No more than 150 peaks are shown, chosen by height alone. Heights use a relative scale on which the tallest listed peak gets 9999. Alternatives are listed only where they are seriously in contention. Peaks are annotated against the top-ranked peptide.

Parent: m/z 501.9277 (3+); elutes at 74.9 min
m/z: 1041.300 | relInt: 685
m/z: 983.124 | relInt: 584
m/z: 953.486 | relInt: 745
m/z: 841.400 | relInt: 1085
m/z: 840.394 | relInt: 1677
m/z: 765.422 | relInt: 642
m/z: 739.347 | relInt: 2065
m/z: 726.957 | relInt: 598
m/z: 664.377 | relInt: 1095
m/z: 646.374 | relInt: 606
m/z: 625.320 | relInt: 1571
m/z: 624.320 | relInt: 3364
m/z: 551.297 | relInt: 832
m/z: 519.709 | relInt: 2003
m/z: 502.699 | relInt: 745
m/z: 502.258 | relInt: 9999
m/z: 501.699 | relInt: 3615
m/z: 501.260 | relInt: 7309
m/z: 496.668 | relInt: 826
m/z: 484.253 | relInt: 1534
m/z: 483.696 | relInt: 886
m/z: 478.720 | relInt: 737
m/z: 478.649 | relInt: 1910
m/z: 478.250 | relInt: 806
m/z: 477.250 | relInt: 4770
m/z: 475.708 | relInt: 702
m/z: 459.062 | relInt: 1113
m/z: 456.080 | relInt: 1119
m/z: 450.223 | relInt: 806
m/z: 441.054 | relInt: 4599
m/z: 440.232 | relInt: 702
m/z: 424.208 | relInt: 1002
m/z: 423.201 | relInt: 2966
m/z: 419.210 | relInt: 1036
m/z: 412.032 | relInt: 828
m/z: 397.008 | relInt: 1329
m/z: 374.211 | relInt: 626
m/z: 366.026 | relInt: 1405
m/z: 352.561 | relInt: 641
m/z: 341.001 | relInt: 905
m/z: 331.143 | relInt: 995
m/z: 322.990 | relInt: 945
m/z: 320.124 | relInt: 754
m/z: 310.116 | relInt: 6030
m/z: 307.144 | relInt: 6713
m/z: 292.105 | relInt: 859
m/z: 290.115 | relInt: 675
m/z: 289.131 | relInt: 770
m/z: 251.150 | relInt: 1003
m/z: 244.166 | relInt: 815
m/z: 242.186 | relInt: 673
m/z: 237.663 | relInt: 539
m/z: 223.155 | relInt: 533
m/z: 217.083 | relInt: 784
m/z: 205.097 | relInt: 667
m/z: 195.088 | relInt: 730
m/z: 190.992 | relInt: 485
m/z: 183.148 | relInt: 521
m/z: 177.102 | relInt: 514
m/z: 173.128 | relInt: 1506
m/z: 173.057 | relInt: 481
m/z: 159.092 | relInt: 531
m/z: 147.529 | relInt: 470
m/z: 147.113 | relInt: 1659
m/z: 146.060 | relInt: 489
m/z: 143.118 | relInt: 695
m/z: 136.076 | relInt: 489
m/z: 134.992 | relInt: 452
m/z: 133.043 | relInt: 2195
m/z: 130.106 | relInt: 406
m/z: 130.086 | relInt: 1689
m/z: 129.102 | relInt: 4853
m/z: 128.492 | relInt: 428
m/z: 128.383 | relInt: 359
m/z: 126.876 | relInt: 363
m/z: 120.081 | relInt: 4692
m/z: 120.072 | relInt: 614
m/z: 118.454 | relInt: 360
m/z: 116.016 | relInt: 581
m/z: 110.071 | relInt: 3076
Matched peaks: y_1 +K (147.11); y_2 +C[Carbamidomethyl] (307.14); y_4 +GL (477.25); y_5 +F (624.32); y_6 +D (739.35); y_7 +T (840.39); y_8 +I (953.49); b_2 +DG (173.06); b_3 +H (310.12); b_4 +I (423.20); b_5 +K (551.30); b_6 +I (664.38); b_7 +T (765.42); y_1-18 (129.10); y_1-17 (130.09); y_2-18 (289.13); y_2-17 (290.12); b_3-18 (292.11); b_6-18 (646.37); b_7-18^2 (374.21); int(FG-28) (177.10); int(GH) (195.09); int(FG) (205.10); int(TD) (217.08); int(HI-28) (223.16); int(IK) (242.19); int(HI) (251.15); int(DFG) (320.12); int(GLC[Carbamidomethyl]) (331.14); imm H (110.07); imm F (120.08); imm C(cam) (133.04); y_1-18 M+1 (130.11); b_4 M+1 (424.21); y_4 M+1 (478.25); y_5 M+1 (625.32); y_7 M+1 (841.40)
Match: DGHIKITDFGLC[Carbamidomethyl]K
Reliability: firm, 99%
Molecular formula: C66H106N18O20S | Error: +4.1 ppm | Backbone bonds with an ion: 10 of 12 | Measured neutral mass: 1502.761 Da

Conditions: organism=Homo sapiens. The sample: strain: HEK293T; material: cells; genotype: HA-AKT1 overexpression; time: 48 h post transfection; extract: HA immunoprecipitation, AKT1 gel band. The peptides result from digestion with trypsin. Acquired on Orbitrap Fusion Lumos with HCD.